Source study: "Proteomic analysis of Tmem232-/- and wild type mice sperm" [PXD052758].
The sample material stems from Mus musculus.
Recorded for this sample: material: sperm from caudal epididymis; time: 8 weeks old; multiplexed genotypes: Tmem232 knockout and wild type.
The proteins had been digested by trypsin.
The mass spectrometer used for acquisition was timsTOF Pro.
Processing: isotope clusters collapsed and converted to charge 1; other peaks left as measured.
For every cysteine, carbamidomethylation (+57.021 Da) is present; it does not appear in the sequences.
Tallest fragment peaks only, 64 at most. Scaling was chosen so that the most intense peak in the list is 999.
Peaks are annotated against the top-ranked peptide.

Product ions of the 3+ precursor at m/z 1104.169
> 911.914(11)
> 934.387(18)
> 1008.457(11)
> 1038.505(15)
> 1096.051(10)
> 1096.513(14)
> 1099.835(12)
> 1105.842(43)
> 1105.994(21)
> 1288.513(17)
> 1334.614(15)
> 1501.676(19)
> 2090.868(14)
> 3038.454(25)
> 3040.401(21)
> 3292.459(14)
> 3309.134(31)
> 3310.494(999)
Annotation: 1008.457 [y8]; 1288.513 [b12]; 3310.494 [precursor]
Sequence: TGDPSGERNDCVVLASSSGLWNNIHCSSYK
Est. probability: 60%
Observed mass: 3309.485 Da